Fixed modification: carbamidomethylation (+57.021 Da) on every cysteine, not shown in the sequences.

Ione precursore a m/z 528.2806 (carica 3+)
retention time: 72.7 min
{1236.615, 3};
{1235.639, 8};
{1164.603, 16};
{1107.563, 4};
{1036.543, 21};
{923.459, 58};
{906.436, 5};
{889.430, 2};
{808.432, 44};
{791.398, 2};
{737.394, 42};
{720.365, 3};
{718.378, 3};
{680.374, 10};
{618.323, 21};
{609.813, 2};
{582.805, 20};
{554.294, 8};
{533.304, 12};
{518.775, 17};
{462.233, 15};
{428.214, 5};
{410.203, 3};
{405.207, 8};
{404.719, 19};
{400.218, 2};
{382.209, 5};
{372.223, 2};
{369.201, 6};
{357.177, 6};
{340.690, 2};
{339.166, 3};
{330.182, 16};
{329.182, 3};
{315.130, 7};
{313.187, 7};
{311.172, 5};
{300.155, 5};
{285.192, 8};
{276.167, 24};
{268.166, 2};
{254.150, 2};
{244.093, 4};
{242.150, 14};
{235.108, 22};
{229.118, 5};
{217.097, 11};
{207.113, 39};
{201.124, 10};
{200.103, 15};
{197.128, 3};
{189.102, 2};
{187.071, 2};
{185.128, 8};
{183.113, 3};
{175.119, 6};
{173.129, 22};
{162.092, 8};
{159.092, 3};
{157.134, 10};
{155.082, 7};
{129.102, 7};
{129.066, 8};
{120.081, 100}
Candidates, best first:
- FSLAGALN[Deamidated]AGFKETR | 0.99
Modified residues: deamidation on N8 | Calculated monoisotopic mass: 1581.8151 Da | Mass error: +3.1 ppm
Peak annotations:
imm F 120.081
internal-AG 129.066
internal-LA-CO 157.134
internal-SL-CO 173.129
y1 175.119
internal-SL-H2O 183.113
internal-LA 185.128
internal-N[Deamidated]A 187.071
internal-AGA 200.103
internal-SL 201.124
a2 207.113
b2-H2O 217.097
internal-LN[Deamidated] 229.118
b2 235.108
internal-LAG 242.150
internal-N[Deamidated]AG 244.093
y2 276.167
internal-ALN[Deamidated] 300.155
internal-LAGA 313.187
internal-SLAG 329.182
b3-H2O 330.182
y5 2+ 340.690
internal-GALN[Deamidated] 357.177
y6 2+ 369.201
y7 2+ 404.719
y3 405.207
y8 2+ 462.233
y9 2+ 518.775
y4 533.304
y10 2+ 554.294
y11 2+ 582.805
y12-NH3 2+ 609.813
y12 2+ 618.323
y5 680.374
y14 2+ 718.378
y6-NH3 720.365
y6 737.394
y7-NH3 791.398
y7 808.432
y8-NH3 906.436
y8 923.459
y9 1036.543
y11 1164.603
y12 1235.639

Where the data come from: The origin of the sample is Homo sapiens. Fragmentation by HCD.